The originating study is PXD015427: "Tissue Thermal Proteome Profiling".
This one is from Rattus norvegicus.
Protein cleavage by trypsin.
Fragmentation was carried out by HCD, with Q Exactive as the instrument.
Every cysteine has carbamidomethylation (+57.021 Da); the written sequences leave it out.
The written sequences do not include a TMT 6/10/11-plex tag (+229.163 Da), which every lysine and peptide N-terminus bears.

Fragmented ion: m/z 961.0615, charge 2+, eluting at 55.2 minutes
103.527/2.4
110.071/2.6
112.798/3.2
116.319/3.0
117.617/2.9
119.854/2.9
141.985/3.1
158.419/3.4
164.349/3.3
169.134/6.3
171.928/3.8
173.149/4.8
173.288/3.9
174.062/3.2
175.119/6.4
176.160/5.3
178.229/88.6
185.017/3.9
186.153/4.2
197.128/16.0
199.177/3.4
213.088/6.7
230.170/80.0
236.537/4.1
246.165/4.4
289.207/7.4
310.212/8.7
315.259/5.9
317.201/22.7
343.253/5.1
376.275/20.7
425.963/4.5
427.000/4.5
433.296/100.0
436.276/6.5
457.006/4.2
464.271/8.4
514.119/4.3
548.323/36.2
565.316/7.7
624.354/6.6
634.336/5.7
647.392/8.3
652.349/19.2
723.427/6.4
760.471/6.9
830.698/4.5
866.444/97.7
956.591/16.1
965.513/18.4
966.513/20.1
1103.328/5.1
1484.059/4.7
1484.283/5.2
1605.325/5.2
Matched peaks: 376.275 (y1) | 433.296 (y2) | 548.323 (y3) | 647.392 (y4) | 760.471 (y5) | 956.591 (y7) | 317.201 (b1) | 464.271 (b2) | 565.316 (b3) | 652.349 (b4) | 866.444 (b6) | 965.513 (b7) | 634.336 (b4-18) | 289.207 (a1) | 436.276 (a2) | 624.354 (a4) | 169.134 (int VP-28) | 197.128 (int VP) | 310.212 (int PVI) | 230.170 (whole tag) | 966.513 (b7 iso1)
Top candidate: SFTSVDVPVIVN[Deamidated]GK, probability 90%
Backbone bonds with an ion: 11 of 13
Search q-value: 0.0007
Species: Rattus norvegicus
Precursor neutral mass: 1920.108 Da
Residues the ladder does not order: V5-D6, P8-V9